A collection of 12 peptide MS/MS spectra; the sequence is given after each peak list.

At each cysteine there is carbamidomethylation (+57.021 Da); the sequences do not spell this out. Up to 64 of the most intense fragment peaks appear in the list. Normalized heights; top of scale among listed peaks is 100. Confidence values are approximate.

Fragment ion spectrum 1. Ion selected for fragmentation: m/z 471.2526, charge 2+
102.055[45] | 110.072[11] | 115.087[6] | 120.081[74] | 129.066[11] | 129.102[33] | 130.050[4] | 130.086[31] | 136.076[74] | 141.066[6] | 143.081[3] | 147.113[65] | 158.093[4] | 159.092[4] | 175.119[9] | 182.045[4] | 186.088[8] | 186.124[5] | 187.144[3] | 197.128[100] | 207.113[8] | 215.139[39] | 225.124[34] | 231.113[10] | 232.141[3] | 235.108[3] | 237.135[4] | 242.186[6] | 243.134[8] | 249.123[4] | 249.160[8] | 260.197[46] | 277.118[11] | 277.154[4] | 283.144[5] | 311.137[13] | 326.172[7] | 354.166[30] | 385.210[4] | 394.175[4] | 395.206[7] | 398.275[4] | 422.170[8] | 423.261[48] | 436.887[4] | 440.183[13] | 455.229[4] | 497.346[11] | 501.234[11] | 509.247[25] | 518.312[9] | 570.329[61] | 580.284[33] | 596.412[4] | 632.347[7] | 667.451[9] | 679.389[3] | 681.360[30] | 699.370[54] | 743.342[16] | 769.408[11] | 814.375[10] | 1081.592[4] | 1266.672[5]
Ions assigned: 136.08 is Y immonium, 120.08 is F immonium, 147.11 is y1, 570.33 is y4, 699.37 is y5, 423.26 is y3, 260.20 is y2, 102.06 is a1, 215.14 is a2, 225.12 is b2-H2O, 129.10 is y1-H2O, 130.09 is y1-NH3, 354.17 is b3-H2O, 681.36 is y5-H2O, 311.14 is FY internal, 440.18 is EFY internal, 501.23 is b4-H2O, 277.12 is EF internal, 243.13 is b2, 422.17 is EFY-H2O internal, 242.19 is y2-H2O, 283.14 is FY-CO internal, 277.15 is y4-NH3(2+), 249.12 is EF-CO internal
Sequence: ELEFYIK
Estimated confidence: 99%

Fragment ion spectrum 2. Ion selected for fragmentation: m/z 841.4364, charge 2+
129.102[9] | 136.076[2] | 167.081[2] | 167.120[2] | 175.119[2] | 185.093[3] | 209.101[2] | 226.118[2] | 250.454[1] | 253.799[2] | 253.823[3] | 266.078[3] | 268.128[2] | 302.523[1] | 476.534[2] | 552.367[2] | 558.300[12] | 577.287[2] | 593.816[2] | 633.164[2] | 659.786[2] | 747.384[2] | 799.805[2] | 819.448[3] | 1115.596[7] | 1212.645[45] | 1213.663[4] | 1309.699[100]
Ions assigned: 1309.70 is y13, 1212.65 is y12, 558.30 is y11(2+), 1115.60 is y11, 819.45 is y8, 185.09 is SP internal, 167.08 is SP-H2O internal, 175.12 is y1, 226.12 is PQ internal, 268.13 is b3-H2O
Sequence: TSPSPPPQAGGQGFVVR
Estimated confidence: 90%

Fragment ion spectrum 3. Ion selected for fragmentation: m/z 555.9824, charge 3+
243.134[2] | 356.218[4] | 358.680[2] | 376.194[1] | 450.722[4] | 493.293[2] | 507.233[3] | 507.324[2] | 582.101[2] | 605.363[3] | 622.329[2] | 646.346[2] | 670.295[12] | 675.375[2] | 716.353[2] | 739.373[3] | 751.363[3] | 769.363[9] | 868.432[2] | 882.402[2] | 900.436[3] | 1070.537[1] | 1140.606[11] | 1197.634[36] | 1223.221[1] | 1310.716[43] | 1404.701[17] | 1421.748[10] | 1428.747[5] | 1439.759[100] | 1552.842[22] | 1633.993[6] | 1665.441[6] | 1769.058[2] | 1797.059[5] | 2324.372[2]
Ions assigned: 1439.76 is y13, 1310.72 is y12, 1197.63 is y11, 1552.84 is y14, 1140.61 is y10, 1421.75 is y13-H2O, 356.22 is b3, 605.36 is b6-H2O, 675.38 is y6, 243.13 is LE internal
Sequence: LLELGPRPDVATQTR
Estimated confidence: 90%

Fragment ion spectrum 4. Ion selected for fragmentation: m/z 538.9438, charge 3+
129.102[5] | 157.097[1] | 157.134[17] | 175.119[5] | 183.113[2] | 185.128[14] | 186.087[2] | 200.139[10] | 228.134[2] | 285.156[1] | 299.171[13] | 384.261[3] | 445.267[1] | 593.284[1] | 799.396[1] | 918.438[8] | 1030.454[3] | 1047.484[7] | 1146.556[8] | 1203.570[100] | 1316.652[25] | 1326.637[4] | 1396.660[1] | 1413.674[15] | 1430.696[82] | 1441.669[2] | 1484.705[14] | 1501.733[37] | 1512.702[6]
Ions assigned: 1203.57 is y10, 1430.70 is y12, 1501.73 is y13, 1316.65 is y11, 157.13 is a2, 1413.67 is y12-NH3, 1484.71 is y13-NH3, 185.13 is b2, 299.17 is b3, 200.14 is NI-CO internal, 918.44 is y7, 1146.56 is y9, 1047.48 is y8, 129.10 is GV-CO internal, 175.12 is y1, 1030.45 is y8-NH3, 186.09 is AN internal, 228.13 is NI internal, 593.28 is y10-H2O(2+), 157.10 is GV internal, 285.16 is NIG internal, 445.27 is y3
Sequence: LANIGVENTEENRR
Estimated confidence: 99%

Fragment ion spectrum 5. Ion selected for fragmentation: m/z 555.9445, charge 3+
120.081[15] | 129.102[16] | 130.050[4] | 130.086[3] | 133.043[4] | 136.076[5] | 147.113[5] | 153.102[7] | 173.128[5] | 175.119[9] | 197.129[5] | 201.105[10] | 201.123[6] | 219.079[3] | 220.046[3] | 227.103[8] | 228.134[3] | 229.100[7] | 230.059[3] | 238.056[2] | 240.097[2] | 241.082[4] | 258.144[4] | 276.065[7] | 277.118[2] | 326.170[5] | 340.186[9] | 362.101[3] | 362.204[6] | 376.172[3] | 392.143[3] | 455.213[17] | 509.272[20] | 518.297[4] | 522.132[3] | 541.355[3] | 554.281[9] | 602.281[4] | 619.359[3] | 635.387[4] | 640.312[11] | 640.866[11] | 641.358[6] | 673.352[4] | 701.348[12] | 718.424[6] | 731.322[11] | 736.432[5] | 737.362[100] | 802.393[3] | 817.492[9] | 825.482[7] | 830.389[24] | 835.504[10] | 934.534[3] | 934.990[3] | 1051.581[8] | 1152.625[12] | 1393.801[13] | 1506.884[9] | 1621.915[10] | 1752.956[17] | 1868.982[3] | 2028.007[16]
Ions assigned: 737.36 is y6, 830.39 is b7, 509.27 is y4, 455.21 is PELD internal, 129.10 is y1-H2O, 120.08 is F immonium, 701.35 is b6, 731.32 is PELDFE internal, 640.31 is y5, 554.28 is b5, 340.19 is PEL internal, 362.20 is y3, 147.11 is y1, 197.13 is b2, 326.17 is b3, 673.35 is a6, 258.14 is y2-NH3, 602.28 is PELDF internal, 802.39 is a7, 130.09 is y1-NH3, 392.14 is DFE internal
Sequence: VPELDFEVPMFSQK
Estimated confidence: 99%

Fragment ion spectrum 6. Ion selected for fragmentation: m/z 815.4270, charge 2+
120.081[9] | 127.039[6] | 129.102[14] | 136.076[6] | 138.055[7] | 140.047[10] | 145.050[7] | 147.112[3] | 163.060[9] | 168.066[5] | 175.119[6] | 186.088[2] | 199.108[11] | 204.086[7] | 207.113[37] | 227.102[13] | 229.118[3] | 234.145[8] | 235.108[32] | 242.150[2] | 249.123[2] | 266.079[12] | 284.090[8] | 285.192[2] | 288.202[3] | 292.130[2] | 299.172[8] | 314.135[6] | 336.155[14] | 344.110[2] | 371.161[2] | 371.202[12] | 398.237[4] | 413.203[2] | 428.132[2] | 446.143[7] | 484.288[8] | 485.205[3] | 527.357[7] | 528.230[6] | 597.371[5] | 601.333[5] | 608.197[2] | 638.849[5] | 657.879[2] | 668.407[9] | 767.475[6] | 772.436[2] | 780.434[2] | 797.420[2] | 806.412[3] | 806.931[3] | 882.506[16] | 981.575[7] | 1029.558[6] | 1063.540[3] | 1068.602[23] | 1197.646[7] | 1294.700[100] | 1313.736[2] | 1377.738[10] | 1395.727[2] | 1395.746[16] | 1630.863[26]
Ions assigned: 1294.70 is y12, 207.11 is a2, 235.11 is b2, 1068.60 is y10, 1395.75 is y13, 882.51 is y8, 336.16 is b3, 129.10 is y1-H2O, 227.10 is PE internal, 371.20 is y3, 199.11 is TP internal, 1377.74 is y13-H2O, 120.08 is F immonium, 668.41 is y6, 234.15 is y2, 484.29 is y4, 1197.65 is y11, 981.58 is y9, 528.23 is PESVD internal, 767.48 is y7, 314.14 is PES internal, 638.85 is y12-H2O(2+), 597.37 is y5, 147.11 is y1, 413.20 is PESV internal, 249.12 is FT internal
Sequence: SFTPESVDVAIIHSK
Estimated confidence: 99%

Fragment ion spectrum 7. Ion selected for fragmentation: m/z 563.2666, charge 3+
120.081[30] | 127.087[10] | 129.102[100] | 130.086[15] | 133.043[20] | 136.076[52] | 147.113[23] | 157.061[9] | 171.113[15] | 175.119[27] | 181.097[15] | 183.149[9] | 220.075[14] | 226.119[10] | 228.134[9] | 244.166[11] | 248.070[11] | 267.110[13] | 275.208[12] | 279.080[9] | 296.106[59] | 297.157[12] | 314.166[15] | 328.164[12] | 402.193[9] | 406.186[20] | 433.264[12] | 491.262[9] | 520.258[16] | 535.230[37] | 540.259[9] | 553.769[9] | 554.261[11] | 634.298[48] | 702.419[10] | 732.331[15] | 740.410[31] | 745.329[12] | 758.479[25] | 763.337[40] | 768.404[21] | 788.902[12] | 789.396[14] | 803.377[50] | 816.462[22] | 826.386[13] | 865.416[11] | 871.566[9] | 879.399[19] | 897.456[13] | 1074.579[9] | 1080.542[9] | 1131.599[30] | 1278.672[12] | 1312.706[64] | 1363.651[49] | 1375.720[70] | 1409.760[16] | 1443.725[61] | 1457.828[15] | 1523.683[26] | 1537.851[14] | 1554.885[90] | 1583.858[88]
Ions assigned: 634.30 is y5, 763.34 is y6, 535.23 is y4, 175.12 is y1, 406.19 is y3, 133.04 is C(cam) immonium, 826.39 is b7, 745.33 is y6-H2O, 127.09 is a2
Sequence: GPWKQDNVEVEACR
Estimated confidence: 90%

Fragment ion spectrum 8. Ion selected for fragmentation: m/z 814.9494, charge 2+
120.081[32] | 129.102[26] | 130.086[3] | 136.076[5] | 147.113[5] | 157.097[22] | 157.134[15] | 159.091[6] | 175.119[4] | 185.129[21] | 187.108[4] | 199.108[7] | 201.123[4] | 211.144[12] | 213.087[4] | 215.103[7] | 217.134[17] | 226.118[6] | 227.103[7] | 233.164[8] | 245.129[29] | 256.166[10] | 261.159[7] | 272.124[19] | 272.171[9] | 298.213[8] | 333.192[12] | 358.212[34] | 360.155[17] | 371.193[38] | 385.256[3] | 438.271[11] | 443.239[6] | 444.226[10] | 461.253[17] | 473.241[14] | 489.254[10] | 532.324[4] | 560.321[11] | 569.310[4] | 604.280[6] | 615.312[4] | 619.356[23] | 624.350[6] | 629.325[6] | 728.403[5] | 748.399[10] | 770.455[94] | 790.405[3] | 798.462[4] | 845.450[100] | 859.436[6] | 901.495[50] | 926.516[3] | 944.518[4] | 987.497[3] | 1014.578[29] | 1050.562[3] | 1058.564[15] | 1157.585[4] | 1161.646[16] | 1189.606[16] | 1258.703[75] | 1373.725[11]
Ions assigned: 770.46 is y6, 1258.70 is y10, 901.50 is y7, 371.19 is b4, 358.21 is PFL internal, 120.08 is F immonium, 245.13 is PF internal, 1014.58 is y8, 129.10 is a2, 157.10 is b2, 272.12 is GVD internal, 217.13 is PF-CO internal, 461.25 is y3, 360.16 is DPF internal, 1161.65 is y9, 473.24 is DPFL internal, 333.19 is y2, 211.14 is PL internal, 560.32 is y4, 1373.73 is y11, 438.27 is PLVQ internal, 256.17 is b3, 444.23 is y3-NH3, 489.25 is PFLM internal, 233.16 is FL-CO internal, 261.16 is FL internal, 215.10 is VD internal, 624.35 is PLVQW internal, 859.44 is b8, 443.24 is y3-H2O, 159.09 is W immonium, 728.40 is b7, 147.11 is y1, 615.31 is b6, 213.09 is DP internal, 187.11 is VD-CO internal, 130.09 is y1-NH3
Sequence: VGVDPFLMPLVQWK
Estimated confidence: 99%

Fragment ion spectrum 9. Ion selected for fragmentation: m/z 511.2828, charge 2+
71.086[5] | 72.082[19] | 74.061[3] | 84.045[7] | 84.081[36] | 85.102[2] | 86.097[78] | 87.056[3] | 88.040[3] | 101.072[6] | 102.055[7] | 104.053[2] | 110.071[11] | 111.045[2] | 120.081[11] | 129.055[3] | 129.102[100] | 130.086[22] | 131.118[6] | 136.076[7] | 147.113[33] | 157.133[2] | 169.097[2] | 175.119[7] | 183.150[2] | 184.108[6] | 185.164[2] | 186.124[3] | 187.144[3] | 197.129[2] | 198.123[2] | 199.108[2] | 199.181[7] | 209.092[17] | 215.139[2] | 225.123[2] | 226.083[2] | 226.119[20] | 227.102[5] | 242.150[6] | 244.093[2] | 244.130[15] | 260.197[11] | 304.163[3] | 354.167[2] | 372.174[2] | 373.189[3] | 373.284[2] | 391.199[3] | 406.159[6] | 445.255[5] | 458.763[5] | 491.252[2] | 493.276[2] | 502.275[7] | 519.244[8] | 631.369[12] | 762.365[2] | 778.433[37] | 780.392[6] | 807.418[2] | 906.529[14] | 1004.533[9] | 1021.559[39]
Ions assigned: 129.10 is y1-H2O, 86.10 is L/I immonium, 1021.56 is precursor, 778.43 is y6, 84.08 is K-NH3 immonium, 147.11 is y1, 130.09 is y1-NH3, 226.12 is b2-H2O, 244.13 is b2, 906.53 is y7, 631.37 is y5, 120.08 is F immonium, 260.20 is y2, 519.24 is FEEL internal, 84.05 is E-H2O immonium, 102.06 is E immonium, 502.28 is precursor-H2O(2+), 406.16 is FEE internal, 227.10 is b2-NH3, 445.26 is y7-NH3(2+), 391.20 is b3, 373.19 is b3-H2O, 88.04 is a1, 373.28 is y3, 762.37 is b6
Sequence: DKFEELLK
Estimated confidence: 99%

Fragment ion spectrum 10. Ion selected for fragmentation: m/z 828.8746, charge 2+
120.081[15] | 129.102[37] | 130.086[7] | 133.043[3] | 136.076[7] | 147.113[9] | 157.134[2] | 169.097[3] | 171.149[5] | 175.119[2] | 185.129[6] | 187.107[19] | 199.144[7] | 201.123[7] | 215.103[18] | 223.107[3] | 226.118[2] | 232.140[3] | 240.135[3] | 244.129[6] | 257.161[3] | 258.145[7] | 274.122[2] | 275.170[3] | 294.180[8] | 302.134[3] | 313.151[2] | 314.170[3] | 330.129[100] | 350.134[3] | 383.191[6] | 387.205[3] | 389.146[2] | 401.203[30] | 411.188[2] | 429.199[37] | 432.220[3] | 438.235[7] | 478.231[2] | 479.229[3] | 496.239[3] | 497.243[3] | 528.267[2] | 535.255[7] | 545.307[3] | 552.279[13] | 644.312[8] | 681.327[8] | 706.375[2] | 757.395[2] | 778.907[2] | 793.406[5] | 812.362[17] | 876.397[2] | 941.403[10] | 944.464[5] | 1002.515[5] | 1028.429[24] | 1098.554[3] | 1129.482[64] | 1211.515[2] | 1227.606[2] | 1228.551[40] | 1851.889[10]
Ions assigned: 330.13 is b3, 1129.48 is y9, 1228.55 is y10, 429.20 is b4, 129.10 is y1-H2O, 401.20 is a4, 1028.43 is y8, 187.11 is a2, 215.10 is b2, 812.36 is y6, 552.28 is y4, 941.40 is y7, 147.11 is y1, 681.33 is y5, 201.12 is VT internal, 535.26 is y4-NH3, 258.15 is y2-NH3, 199.14 is VV internal, 438.24 is y3, 130.09 is y1-NH3, 136.08 is Y immonium, 171.15 is VV-CO internal, 257.16 is y2-H2O, 275.17 is y2, 314.17 is DVV internal, 302.13 is a3, 411.19 is b4-H2O, 528.27 is b5, 1211.52 is y10-NH3
Sequence: VDDVVTSEMENYQK
Estimated confidence: 99%

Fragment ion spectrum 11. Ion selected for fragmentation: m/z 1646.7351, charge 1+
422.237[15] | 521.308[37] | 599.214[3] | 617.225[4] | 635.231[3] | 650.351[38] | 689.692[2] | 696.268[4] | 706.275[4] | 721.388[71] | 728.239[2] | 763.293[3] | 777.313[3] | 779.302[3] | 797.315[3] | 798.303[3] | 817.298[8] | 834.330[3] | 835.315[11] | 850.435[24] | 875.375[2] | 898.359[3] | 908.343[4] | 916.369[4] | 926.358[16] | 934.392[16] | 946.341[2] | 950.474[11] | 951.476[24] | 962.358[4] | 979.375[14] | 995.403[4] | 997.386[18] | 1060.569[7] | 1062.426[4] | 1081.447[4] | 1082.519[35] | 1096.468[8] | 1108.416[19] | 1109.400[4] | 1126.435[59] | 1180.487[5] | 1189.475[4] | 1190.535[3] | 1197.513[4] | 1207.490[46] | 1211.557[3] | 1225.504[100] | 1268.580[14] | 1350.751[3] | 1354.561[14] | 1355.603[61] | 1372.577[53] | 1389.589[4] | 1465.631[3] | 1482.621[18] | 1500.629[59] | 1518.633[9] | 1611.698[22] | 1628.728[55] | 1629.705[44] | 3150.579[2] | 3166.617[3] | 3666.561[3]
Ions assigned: 1225.50 is b11, 721.39 is y6, 1355.60 is y12, 1126.44 is b10, 1500.63 is b13, 1628.73 is precursor-H2O, 1372.58 is b12, 1207.49 is b11-H2O, 1629.71 is precursor-NH3, 650.35 is y5, 521.31 is y4, 1082.52 is y9, 850.44 is y7, 951.48 is y8, 1108.42 is b10-H2O, 1482.62 is b13-H2O, 997.39 is b9, 926.36 is b8, 422.24 is y3, 1268.58 is y11, 1354.56 is b12-H2O, 979.38 is b9-H2O, 696.27 is b6, 908.34 is b8-H2O, 1109.40 is b10-NH3, 1197.51 is a11, 797.32 is b7, 779.30 is b7-H2O, 1211.56 is y10, 898.36 is a8
Sequence: YQSGEMTEAEVFQK
Estimated confidence: 99%

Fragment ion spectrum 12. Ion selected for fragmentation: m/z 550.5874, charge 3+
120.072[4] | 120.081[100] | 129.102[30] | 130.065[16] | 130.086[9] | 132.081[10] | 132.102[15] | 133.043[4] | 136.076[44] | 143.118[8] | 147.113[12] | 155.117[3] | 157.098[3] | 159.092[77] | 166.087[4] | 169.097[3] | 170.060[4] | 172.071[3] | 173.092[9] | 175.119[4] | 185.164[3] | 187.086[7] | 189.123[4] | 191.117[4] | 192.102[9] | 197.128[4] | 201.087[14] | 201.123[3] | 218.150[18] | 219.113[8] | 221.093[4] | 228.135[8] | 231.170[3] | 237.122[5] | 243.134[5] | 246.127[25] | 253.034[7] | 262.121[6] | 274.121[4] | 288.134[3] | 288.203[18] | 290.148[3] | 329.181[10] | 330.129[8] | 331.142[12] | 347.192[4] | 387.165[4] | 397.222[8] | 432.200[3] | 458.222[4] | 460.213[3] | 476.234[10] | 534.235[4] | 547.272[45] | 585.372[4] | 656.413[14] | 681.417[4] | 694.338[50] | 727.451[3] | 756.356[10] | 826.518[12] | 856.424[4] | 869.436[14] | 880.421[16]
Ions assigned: 120.08 is F immonium, 159.09 is W immonium, 694.34 is y6, 547.27 is y5, 136.08 is Y immonium, 129.10 is y1-H2O, 218.15 is y2, 880.42 is y7, 201.09 is AE internal, 147.11 is y1, 329.18 is y3-H2O, 476.23 is y4, 173.09 is TA internal, 130.09 is y1-NH3, 330.13 is AEE internal, 219.11 is FA internal, 237.12 is a2, 387.17 is AEW internal, 191.12 is FA-CO internal, 458.22 is y4-H2O, 534.24 is FAEW internal, 347.19 is y3, 432.20 is y7-NH3(2+), 201.12 is y2-NH3
Sequence: YTASFAEWFAEEAK
Estimated confidence: 99%

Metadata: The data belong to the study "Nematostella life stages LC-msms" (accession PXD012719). This sample is of Nematostella vectensis origin. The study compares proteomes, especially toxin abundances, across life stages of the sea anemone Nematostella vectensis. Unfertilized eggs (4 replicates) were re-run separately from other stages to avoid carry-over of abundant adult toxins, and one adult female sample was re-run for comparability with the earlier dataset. Proteolytic enzyme: trypsin. The instrument was Q Exactive. The software merged each recognised isotope cluster into one peak at charge 1.